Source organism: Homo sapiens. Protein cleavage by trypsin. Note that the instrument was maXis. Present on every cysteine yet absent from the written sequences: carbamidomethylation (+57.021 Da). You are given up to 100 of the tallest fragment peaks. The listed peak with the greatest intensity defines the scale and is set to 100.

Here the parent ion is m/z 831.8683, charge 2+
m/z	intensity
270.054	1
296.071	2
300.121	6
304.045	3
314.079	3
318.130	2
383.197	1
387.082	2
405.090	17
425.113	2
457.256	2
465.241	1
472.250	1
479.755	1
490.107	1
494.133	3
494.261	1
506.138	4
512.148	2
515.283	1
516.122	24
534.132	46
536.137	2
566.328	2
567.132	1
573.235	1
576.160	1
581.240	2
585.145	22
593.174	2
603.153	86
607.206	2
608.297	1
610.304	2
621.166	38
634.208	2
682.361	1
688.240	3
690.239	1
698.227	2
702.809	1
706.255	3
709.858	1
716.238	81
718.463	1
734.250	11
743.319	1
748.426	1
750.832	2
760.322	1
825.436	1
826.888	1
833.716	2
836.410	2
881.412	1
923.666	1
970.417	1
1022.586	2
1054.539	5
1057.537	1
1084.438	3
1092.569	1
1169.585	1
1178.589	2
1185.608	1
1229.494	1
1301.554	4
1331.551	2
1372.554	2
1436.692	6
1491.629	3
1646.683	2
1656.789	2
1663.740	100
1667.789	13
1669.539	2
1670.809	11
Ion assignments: 682.361 = b6, 1229.494 = y10
Top candidate: YKAAFTECCQAADK (60%)
Neutral mass: 1661.722 Da